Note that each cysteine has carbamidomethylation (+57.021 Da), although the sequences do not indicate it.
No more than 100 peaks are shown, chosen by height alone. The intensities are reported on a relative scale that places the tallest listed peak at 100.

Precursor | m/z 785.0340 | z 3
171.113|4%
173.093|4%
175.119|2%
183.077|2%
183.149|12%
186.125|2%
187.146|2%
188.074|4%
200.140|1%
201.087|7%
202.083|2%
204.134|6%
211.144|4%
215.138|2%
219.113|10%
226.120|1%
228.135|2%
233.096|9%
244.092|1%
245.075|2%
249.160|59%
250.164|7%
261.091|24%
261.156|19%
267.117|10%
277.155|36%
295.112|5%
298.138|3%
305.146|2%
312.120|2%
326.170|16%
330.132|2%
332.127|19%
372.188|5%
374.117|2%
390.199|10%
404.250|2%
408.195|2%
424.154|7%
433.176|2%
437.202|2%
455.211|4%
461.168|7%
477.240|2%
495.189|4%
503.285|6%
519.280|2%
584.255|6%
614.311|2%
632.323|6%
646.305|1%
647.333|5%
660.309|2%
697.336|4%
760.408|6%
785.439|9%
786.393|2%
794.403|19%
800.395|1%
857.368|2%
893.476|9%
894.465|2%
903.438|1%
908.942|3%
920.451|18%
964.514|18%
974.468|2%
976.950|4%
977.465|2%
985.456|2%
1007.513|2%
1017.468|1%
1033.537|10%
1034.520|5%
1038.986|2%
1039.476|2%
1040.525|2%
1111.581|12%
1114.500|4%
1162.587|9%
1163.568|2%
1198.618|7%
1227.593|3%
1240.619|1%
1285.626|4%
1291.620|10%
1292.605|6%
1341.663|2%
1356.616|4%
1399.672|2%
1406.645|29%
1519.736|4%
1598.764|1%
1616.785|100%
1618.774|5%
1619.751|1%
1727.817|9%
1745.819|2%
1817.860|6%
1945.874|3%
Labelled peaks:
  173.093 internal-EA-CO
  183.077 internal-EA-H2O
  183.149 internal-PI-CO
  186.125 y2-H2O
  201.087 internal-EA
  204.134 y2
  211.144 internal-PI
  233.096 internal-ME-CO
  244.092 internal-EGG
  245.075 internal-DE
  249.160 a2
  250.164 a2 isotope
  261.091 internal-ME
  261.156 y3
  267.117 internal-YM-CO
  277.155 b2
  295.112 internal-YM
  298.138 internal-AEP
  312.120 internal-EAE-H2O
  326.170 internal-PID
  330.132 internal-EAE
  332.127 internal-MEA
  372.188 y4-H2O
  374.117 internal-DEE
  390.199 y4
  408.195 b3
  424.154 internal-YME
  455.211 internal-EPID
  461.168 internal-MEAE
  495.189 internal-YMEA
  503.285 y5
  584.255 internal-PIDEE
  614.311 y6-H2O
  632.323 y6
  646.305 y11++
  697.336 internal-PIDEEL
  760.408 y7
  800.395 y14-NH3++
  903.438 y8-NH3
  908.942 y16++
  920.451 y8
  1033.537 y9
  1038.986 y18++
  1162.587 y10
  1291.620 y11
  1406.645 y12
  1519.736 y13
  1598.764 y14-H2O
  1616.785 y14
  1727.817 y15-H2O
  1745.819 y15
  1945.874 y17
Candidate sequences:
* IYMEAEPIDEELCKEIEGGK	near certain
Precursor error: -2.7 ppm
Bond coverage: 17 of 19
Species: Verticillium dahliae
Observed mass: 2352.080 Da

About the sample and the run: Taxonomy: Verticillium dahliae JR2. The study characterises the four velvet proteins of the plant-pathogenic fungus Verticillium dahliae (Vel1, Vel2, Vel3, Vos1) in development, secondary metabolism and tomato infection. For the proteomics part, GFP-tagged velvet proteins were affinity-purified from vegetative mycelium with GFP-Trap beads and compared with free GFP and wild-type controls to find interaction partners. The sample: strain: JR2; material: mycelium; medium: potato dextrose medium; time: 72 h growth; extract: GFP-Trap affinity pull-down. Proteolysis: trypsin. Which instrument? Q Exactive HF. Note that fragments of known charge are reported as if singly charged.